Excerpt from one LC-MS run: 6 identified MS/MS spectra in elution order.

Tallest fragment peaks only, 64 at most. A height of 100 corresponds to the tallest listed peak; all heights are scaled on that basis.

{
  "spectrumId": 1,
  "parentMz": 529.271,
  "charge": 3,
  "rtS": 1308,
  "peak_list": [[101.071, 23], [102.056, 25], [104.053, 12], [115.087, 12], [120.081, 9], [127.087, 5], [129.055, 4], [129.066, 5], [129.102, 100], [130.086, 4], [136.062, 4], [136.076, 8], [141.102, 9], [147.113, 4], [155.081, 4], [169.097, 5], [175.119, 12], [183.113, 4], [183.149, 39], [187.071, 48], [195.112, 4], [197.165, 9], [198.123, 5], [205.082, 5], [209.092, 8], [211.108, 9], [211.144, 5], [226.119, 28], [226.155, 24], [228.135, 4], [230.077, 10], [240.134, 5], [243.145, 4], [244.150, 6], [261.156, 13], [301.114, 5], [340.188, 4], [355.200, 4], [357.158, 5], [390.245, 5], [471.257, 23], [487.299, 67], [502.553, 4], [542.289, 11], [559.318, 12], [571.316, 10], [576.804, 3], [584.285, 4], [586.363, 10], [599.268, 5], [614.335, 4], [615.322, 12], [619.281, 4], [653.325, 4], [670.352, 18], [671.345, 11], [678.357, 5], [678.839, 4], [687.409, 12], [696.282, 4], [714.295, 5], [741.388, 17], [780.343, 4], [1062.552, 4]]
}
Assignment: MPQPAADSTTVPSKR
How sure: 90%
Annotated peaks: Q immonium (101.071), M immonium (104.053), y1 (175.119), int PAA (240.134), y4^2 (244.150), b3 (357.158), y3 (390.245), y4 (487.299), y5 (586.363), y12^2 (615.322), y13-H2O^2 (670.352), y6 (687.409), b8-H2O (780.343)

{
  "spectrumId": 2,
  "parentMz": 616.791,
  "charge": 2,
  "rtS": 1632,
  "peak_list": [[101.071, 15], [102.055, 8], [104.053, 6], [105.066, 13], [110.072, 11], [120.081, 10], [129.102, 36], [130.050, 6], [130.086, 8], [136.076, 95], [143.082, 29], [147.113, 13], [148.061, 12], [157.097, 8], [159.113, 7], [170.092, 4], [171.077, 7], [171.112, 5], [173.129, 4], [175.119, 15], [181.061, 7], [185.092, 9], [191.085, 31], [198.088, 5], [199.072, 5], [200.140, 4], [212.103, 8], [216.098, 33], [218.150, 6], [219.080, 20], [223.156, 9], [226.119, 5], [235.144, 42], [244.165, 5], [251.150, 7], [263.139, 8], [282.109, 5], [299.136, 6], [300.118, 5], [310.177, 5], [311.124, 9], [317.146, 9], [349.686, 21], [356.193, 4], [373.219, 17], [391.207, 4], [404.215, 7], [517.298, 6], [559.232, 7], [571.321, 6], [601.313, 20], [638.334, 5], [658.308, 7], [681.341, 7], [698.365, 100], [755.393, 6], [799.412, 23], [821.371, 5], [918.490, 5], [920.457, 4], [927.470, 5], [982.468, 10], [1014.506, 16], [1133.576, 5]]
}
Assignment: SMSQTPPMPTR
How sure: 99%
Annotated peaks: Q immonium (101.071), M immonium (104.053), y1 (175.119), a2 (191.085), b2 (219.080), int SQT-H2O (299.136), int SQT (317.146), y6^2 (349.686), y3-NH3 (356.193), y3 (373.219), y7-H2O^2 (391.207), y5 (601.313), y6-NH3 (681.341), y6 (698.365), y7 (799.412), y8 (927.470), y9 (1014.506)

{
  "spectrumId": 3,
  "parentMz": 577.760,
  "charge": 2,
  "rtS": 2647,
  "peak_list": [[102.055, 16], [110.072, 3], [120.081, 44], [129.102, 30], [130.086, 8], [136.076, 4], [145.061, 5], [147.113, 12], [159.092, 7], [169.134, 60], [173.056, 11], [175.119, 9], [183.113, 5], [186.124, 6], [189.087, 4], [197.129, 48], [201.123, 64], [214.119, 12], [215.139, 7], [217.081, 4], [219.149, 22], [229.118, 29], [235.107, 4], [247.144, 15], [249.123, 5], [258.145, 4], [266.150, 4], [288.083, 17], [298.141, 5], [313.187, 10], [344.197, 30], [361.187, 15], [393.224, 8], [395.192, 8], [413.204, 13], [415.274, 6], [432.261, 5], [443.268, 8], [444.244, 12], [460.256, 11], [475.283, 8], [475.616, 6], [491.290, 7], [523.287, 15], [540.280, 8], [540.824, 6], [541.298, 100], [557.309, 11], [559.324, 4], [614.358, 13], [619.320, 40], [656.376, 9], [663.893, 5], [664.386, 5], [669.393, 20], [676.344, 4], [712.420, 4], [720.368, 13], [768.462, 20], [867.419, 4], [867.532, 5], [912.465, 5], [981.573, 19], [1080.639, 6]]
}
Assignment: DGDFTPEAFR
How sure: 99%
Annotated peaks: E immonium (102.055), F immonium (120.081), a2 (145.061), b2 (173.056), y1 (175.119), b3 (288.083), y3 (393.224), y5 (619.320), y6 (720.368)

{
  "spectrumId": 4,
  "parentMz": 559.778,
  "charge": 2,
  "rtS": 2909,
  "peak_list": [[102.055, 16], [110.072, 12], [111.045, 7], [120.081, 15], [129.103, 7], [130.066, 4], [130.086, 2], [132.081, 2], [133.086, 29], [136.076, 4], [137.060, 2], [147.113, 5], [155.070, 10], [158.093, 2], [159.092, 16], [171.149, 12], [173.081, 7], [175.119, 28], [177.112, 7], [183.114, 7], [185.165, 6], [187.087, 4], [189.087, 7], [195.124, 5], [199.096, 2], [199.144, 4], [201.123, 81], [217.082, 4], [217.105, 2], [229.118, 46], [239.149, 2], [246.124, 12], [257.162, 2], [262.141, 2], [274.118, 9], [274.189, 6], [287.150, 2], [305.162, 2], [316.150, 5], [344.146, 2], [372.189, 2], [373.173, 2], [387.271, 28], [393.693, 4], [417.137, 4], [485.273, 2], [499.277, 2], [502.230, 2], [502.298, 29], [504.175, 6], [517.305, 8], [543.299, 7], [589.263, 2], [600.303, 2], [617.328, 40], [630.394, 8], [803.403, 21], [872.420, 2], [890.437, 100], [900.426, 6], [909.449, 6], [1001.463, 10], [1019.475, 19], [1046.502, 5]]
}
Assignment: VESWDDLVR
How sure: 99%
Annotated peaks: E immonium (102.055), y1-NH3 (158.093), W immonium (159.092), y1 (175.119), int ES-CO (189.087), a2 (201.123), int ES (217.082), b2 (229.118), int SW-CO (246.124), y2-NH3 (257.162), int SW (274.118), y2 (274.189), b3 (316.150), int DDL (344.146), y3 (387.271), y6-NH3^2 (393.693), int WDD (417.137), y4-NH3 (485.273), b4 (502.230), y4 (502.298), int SWDD (504.175), y5-NH3 (600.303), y5 (617.328), y6 (803.403), y7-H2O (872.420), y7 (890.437), y8-H2O (1001.463), y8 (1019.475)

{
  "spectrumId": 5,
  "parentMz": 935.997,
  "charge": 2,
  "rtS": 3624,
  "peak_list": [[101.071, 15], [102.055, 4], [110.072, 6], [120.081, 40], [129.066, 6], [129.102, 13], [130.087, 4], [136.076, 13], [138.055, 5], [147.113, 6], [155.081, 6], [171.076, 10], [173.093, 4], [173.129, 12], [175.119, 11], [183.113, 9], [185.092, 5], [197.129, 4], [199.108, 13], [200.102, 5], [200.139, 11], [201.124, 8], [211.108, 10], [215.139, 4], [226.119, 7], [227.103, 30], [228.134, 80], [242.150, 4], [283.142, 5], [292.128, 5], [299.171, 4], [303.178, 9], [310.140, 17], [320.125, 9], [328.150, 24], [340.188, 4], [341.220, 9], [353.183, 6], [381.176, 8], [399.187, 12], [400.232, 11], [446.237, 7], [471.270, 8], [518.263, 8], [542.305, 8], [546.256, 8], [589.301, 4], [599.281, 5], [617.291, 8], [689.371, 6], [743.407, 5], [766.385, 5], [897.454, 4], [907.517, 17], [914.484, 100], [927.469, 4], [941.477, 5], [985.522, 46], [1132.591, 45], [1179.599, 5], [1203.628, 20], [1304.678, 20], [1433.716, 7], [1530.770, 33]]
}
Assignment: LNLPETAFAPQFAAGPAR
How sure: 99%
Annotated peaks: Q immonium (101.071), E immonium (102.055), F immonium (120.081), int AG (129.066), int GP (155.081), int TA (173.093), y1 (175.119), int PE-CO (199.108), int AAG (200.102), a2 (200.139), b2-NH3 (211.108), int PQ (226.119), int PE (227.103), b2 (228.134), int PET-H2O (310.140), int PET (328.150), int LPE (340.188), b3 (341.220), int PETA (399.187), y4 (400.232), y5 (471.270), y6 (542.305), int PETAF (546.256), int PETAFA (617.291), y7 (689.371), y9-NH3 (897.454), y9 (914.484), y10 (985.522), y11 (1132.591), y12 (1203.628), y13 (1304.678), y14 (1433.716), y15 (1530.770)

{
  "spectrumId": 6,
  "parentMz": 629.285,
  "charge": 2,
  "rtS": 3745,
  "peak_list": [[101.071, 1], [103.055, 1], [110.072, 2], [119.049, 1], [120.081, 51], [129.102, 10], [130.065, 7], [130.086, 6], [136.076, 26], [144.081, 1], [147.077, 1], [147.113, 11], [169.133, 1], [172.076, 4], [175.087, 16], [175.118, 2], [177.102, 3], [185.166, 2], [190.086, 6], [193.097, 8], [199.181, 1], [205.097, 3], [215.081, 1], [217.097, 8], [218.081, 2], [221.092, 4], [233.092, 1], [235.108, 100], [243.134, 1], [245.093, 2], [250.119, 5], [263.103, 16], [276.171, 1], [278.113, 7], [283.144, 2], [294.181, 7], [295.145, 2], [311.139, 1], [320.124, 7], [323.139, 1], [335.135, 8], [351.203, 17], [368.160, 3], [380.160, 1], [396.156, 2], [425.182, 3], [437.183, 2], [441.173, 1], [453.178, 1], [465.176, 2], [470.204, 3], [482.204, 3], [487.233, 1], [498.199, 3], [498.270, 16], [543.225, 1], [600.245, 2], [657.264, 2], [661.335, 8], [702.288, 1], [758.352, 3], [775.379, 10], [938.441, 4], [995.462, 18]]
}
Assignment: DFGYNYFGFK
How sure: 99%
Annotated peaks: F immonium (120.081), y1-H2O (129.102), y1-NH3 (130.086), Y immonium (136.076), y1 (147.113), int FG-CO (177.102), int GY-CO (193.097), int FG (205.097), int GY (221.092), a2 (235.108), b2-H2O (245.093), int YN-CO (250.119), b2 (263.103), y2-H2O (276.171), int YN (278.113), int YF-CO (283.144), y2 (294.181), int YF (311.139), b3 (320.124), int GYN (335.135), y3 (351.203), int FGY (368.160), int NYF (425.182), int YNY (441.173), b4-H2O (465.176), int FGYN (482.204), int GYNY (498.199), y4 (498.270), y5 (661.335), y6-NH3 (758.352), y6 (775.379), y7 (938.441), y8 (995.462)

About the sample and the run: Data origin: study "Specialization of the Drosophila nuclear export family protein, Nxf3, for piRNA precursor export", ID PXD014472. The sample is from Drosophila melanogaster. The study asks how piRNA precursors from dual-strand clusters in Drosophila ovaries are exported from the nucleus, and identifies Bootlegger and Nxf3 as required factors. Nxf3 was immunoprecipitated from wild-type ovaries and its co-purifying proteins were identified by mass spectrometry. Conditions of this sample: strain: w1118; material: ovary; genotype: wild type (control); time: 3-5 days old; treatment: Nxf3 immunoprecipitation; extract: anti-Nxf3 immunoprecipitate, on-bead trypsin digest. The enzyme used for digestion was trypsin. Peptides were fragmented with HCD and the spectra were recorded on Q Exactive HF.